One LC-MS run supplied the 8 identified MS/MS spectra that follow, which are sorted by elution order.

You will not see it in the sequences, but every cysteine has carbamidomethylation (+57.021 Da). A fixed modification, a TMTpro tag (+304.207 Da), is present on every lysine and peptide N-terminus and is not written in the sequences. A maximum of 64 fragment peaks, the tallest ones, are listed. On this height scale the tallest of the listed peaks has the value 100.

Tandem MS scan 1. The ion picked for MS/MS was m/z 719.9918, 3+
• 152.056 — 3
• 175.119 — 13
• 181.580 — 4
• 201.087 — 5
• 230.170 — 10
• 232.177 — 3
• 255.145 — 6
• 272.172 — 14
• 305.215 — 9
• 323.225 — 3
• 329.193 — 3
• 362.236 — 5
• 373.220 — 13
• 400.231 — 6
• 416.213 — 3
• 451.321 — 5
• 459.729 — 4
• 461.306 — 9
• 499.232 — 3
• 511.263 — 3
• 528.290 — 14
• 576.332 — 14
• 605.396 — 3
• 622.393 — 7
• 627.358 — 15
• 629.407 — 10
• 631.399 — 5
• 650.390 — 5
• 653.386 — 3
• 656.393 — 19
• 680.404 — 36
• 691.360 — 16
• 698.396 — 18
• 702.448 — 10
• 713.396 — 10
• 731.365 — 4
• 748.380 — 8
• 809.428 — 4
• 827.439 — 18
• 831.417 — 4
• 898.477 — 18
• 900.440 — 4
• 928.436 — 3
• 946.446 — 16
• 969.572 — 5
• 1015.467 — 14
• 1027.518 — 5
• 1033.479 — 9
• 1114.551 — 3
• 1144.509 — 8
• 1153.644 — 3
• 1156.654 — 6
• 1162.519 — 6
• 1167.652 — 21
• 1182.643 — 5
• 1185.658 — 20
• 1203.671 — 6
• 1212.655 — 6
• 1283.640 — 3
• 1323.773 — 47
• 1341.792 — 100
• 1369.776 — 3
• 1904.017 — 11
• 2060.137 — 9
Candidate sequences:
1. GVDDGT(+79.97)DSEAEAVQQPR, probability 98%
Identified fragments:
y1 175.119
y2 272.172
y3 400.231
y4 528.290
y5 627.358
y6 698.396
y7 827.439
y8 898.477
y9 1027.518
y10 1114.551
b1 362.236
b2 461.306
b3 576.332
b4 691.360
b5 748.380
y2-NH3 255.145
y4-NH3 511.263
y7-H2O 809.428
b6-H3PO4 831.417
b7-H3PO4 946.446
b8-H3PO4 1033.479
b9-H3PO4 1162.519
cleaved tag 305.215

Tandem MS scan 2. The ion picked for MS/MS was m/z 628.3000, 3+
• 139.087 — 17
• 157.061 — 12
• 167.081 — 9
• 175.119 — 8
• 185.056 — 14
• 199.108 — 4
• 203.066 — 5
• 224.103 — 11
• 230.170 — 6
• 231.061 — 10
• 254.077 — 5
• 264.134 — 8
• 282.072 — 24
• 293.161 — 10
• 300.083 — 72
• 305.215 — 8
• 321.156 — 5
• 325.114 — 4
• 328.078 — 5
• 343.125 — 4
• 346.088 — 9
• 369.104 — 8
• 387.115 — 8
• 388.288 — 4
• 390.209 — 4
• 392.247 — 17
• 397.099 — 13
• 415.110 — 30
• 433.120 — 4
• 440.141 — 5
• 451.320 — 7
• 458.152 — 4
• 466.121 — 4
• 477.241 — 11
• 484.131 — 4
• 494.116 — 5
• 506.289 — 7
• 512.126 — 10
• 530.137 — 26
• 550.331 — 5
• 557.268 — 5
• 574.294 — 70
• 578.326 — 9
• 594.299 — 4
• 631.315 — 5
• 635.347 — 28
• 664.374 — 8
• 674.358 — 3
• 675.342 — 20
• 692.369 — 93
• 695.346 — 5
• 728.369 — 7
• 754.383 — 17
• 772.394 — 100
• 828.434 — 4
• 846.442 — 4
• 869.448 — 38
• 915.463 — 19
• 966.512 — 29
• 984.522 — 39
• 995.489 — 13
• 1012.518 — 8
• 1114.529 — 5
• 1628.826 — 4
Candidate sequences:
1. SWGGPGS(+79.97)PPTPSGTGR selected as M+1, probability 99%
Identified fragments:
y1 175.119
y4 390.209
y5 477.241
y6 574.294
y7 675.342
y8 772.394
y9 869.448
b1 392.247
b2 578.326
b3 635.347
b4 692.369
b6 846.442
y6-NH3 557.268
y8-H2O 754.383
y11-H3PO4 995.489
b4-H2O 674.358
b6-H2O 828.434
b7-H3PO4 915.463
b8-H3PO4 1012.518
a2 550.331
a4 664.374
internal PT 199.108
cleaved tag 305.215

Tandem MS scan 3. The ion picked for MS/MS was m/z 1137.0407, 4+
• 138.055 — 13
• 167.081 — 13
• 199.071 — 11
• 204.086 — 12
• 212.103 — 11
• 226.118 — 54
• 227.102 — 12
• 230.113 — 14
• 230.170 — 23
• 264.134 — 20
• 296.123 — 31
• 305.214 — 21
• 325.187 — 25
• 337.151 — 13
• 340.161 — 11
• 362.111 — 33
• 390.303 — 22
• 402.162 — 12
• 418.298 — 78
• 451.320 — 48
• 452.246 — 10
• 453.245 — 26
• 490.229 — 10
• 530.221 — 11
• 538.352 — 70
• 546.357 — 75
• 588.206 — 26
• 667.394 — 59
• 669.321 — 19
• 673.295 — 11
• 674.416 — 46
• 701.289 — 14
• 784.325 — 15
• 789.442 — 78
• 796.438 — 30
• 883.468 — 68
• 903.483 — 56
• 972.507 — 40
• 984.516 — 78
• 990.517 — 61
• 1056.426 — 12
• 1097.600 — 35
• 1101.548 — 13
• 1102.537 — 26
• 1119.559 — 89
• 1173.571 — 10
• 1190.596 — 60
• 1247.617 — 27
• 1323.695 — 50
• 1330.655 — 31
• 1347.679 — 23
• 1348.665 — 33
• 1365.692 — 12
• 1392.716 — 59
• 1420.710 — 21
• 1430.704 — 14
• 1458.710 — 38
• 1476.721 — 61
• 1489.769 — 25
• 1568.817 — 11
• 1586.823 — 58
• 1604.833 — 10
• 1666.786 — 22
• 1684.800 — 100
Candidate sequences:
1. IQQDNSEAGTQPQVQTDGQQTSQSPPS(+79.97)PELTSEESK, probability 90%
Identified fragments:
y1 451.320
y2 538.352
y3 667.394
y4 796.438
y5 883.468
y6 984.516
y7 1097.600
y9 1323.695
y12 1684.800
b1 418.298
b2 546.357
b3 674.416
b4 789.442
b5 903.483
b6 990.517
b7 1119.559
b8 1190.596
b9 1247.617
b10 1348.665
b11 1476.721
y10-H3PO4 1392.716
y11-H3PO4 1489.769
y12-H3PO4 1586.823
y12-H2O 1666.786
b6-H2O 972.507
b7-H2O 1101.548
b7-NH3 1102.537
b8-NH3 1173.571
b10-H2O 1330.655
b11-H2O 1458.710
a1 390.303
internal TQ-H2O 212.103
internal QP 226.118
internal PE 227.102
internal TQ 230.113
internal PQV 325.187
internal PPS(+79.97) 362.111
internal NSEA 402.162
internal QPQV 453.245
internal PPS(+79.97)PE 588.206
internal PQVQTD 669.321
internal PPS(+79.97)PEL 701.289
cleaved tag 305.214

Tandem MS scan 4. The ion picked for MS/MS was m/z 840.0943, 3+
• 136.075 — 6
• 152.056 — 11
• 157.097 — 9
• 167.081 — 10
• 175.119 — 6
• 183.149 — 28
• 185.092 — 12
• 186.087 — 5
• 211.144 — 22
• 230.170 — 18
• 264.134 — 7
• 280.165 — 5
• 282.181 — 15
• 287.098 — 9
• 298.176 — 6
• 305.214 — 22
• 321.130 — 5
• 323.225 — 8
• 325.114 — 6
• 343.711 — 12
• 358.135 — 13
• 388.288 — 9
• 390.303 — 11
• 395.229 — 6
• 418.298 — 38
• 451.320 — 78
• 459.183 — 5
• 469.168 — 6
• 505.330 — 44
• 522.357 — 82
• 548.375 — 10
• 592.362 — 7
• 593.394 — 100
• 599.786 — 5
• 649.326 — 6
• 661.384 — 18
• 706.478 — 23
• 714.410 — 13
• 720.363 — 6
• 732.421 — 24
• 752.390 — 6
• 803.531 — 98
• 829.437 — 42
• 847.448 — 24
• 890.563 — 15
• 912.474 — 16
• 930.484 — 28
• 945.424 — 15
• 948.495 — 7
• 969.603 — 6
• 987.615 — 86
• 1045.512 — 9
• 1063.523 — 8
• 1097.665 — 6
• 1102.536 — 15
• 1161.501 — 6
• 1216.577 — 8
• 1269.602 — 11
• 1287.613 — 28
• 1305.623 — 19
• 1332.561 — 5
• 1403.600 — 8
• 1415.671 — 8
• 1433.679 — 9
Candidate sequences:
1. LSSS(+79.97)ADTN(+0.98)GNAQPSPLAAK, probability 90%
Identified fragments:
y1 451.320
y2 522.357
y3 593.394
y4 706.478
y5 803.531
y6 890.563
y7 987.615
b1 418.298
b2 505.330
b3 592.362
b6 945.424
b8 1161.501
b10 1332.561
b11 1403.600
y7-H2O 969.603
y8-H2O 1097.665
b4-H3PO4 661.384
b5-H3PO4 732.421
b6-H3PO4 847.448
b7-H3PO4 948.495
b8-H3PO4 1063.523
b11-H3PO4 1305.623
b12-H3PO4 1433.679
a1 390.303
internal PS-CO 157.097
internal PS-H2O 167.081
internal PL-CO 183.149
internal PS 185.092
internal NA 186.087
internal PL 211.144
internal SPL-H2O 280.165
internal PLA 282.181
internal N(+0.98)GN 287.098
internal SPL 298.176
internal N(+0.98)GNA 358.135
internal PSPL 395.229
cleaved tag 305.214

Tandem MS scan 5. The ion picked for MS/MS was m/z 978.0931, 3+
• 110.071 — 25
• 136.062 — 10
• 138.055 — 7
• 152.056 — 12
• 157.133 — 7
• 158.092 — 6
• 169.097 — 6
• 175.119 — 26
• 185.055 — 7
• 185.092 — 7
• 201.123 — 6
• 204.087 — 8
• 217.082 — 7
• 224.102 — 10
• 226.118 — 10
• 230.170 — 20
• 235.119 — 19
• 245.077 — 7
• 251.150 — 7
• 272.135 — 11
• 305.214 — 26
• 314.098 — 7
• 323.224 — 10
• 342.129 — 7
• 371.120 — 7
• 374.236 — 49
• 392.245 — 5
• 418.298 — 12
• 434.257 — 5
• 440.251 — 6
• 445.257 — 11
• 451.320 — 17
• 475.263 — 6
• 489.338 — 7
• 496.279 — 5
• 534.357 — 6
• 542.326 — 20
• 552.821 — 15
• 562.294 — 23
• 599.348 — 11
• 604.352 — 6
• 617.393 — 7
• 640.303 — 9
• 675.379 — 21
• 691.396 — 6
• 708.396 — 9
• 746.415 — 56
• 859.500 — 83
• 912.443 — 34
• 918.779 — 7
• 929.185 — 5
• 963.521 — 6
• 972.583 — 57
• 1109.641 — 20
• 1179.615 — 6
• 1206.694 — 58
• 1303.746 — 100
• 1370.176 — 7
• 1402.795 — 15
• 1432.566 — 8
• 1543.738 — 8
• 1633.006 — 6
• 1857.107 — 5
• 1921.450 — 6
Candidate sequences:
1. S(+79.97)PAGS(+79.97)EDCDDEPPHLIALSSVNR selected as M+2, probability 99%
Identified fragments:
y1 175.119
y4 475.263
y5 562.294
y6 675.379
y7 746.415
y8 859.500
y9 972.583
y10 1109.641
y11 1206.694
y12 1303.746
b3 640.303
y1-NH3 158.092
y2-NH3 272.135
b3-H3PO4 542.326
b4-H3PO4 599.348
internal PA 169.097
internal LS 201.123
internal ED-CO 217.082
internal PAG 226.118
internal PH 235.119
internal ED 245.077
internal HL 251.150
internal DEP 342.129
internal PPHL 445.257
imm H 110.071
cleaved tag 305.214

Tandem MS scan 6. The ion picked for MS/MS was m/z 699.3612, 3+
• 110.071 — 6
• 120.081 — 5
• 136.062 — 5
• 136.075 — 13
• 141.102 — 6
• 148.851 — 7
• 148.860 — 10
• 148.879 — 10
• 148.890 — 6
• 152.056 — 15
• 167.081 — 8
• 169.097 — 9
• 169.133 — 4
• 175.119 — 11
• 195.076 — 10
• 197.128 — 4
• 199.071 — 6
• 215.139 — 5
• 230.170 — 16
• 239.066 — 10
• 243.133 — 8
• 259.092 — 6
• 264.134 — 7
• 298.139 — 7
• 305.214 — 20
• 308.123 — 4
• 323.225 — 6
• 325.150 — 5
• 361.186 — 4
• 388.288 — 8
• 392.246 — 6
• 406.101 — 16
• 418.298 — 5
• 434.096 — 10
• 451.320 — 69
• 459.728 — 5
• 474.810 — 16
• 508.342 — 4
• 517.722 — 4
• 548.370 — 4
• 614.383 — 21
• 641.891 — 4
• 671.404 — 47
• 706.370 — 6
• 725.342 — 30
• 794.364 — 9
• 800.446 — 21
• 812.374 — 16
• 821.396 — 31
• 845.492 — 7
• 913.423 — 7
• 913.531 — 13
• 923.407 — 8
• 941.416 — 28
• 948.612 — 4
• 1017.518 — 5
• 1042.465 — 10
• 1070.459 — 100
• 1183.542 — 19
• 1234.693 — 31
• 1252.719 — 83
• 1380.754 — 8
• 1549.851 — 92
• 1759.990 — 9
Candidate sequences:
1. SW(+31.99)DSEEILEGYK, probability 90%
Identified fragments:
y1 451.320
y2 614.383
y3 671.404
y4 800.446
y5 913.531
b1 392.246
b3 725.342
b4 812.374
b5 941.416
b6 1070.459
b7 1183.542
b4-H2O 794.364
b5-H2O 923.407
a5 913.423
a6 1042.465
internal EI-CO 215.139
internal EI 243.133
internal EE 259.092
imm Y 136.075
cleaved tag 305.214

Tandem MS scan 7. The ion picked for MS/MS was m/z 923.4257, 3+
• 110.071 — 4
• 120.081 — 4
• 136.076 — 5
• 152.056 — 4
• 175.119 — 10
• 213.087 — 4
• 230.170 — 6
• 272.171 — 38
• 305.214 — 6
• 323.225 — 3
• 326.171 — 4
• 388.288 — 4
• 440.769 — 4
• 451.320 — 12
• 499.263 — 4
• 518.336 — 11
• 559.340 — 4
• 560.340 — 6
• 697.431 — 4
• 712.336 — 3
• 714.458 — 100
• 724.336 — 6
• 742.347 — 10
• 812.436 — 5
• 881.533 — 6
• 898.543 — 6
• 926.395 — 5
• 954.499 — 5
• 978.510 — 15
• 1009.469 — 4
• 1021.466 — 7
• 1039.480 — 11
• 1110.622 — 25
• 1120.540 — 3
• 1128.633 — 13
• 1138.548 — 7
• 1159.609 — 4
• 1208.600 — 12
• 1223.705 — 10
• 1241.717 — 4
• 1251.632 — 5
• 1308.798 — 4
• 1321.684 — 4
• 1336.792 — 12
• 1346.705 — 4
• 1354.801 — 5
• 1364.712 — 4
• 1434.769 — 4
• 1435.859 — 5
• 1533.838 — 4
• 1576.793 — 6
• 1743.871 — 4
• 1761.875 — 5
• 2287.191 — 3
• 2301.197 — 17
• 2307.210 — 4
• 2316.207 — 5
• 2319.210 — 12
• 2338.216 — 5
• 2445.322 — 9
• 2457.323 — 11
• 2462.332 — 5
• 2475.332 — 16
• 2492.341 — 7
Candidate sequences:
1. GRLT(+79.97)PSPDIIVLS(+79.97)DNEASS(+79.97)PR, probability 90%
Identified fragments:
y1 175.119
y2 272.171
b2 518.336
b4 812.436
b8 1208.600
b9 1321.684
b10 1434.769
b11 1533.838
y5-H3PO4 499.263
y7-H3PO4 742.347
b4-H3PO4 714.458
b6-H3PO4 898.543
b6-H2O 978.510
b8-H3PO4 1110.622
b9-H3PO4 1223.705
b10-H3PO4 1336.792
b11-H3PO4 1435.859
internal PD 213.087
internal PDI 326.171
cleaved tag 305.214

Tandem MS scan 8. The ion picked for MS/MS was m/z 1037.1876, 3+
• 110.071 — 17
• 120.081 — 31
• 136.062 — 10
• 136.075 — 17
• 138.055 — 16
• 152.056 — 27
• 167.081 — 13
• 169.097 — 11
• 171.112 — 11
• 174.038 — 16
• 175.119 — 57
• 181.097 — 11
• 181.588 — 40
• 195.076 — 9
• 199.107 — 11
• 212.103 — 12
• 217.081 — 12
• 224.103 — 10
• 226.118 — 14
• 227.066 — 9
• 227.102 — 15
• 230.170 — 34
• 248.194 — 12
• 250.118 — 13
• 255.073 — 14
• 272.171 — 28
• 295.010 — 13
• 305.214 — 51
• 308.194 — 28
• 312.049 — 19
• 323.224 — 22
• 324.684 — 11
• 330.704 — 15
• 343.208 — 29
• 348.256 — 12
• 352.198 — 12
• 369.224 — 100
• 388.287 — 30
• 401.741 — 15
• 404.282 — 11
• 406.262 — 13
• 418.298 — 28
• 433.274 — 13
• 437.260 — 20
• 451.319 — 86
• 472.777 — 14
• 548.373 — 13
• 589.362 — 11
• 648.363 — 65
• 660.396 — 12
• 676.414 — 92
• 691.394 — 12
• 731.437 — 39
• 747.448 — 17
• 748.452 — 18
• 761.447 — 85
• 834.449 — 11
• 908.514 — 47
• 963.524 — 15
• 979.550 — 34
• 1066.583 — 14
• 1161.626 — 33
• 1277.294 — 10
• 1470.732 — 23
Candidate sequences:
1. TNQIFASTSTDLPTS(+79.97)PTSEAPPLPPR, probability 85%
2. TNQIFASTSTDLPT(+79.97)SPTSEAPPLPPR, probability 10%
The doubt is over which residue is modified.
Identified fragments for the leading candidate:
y1 175.119
y2 272.171
y3 369.224
y6 676.414
y7 747.448
y9 963.524
y11 1161.626
b1 406.262
b3 648.363
b4 761.447
b5 908.514
b6 979.550
b7 1066.583
b11 1470.732
y3-NH3 352.198
internal AP 169.097
internal PT-CO 171.112
internal PT-H2O 181.097
internal PT 199.107
internal TD 217.081
internal PPL 308.194
imm F 120.081
cleaved tag 305.214

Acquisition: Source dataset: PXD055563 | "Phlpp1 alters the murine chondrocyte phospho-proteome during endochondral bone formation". Organism: Mus musculus. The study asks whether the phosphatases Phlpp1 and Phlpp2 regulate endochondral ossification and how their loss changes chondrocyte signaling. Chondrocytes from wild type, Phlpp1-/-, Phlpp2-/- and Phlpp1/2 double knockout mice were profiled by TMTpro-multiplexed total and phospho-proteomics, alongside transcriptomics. The sample: material: chondrocytes; extract: phosphopeptide enriched (Fe-NTA); fraction: 09. The protease used was trypsin. Instrument: Orbitrap Fusion Lumos.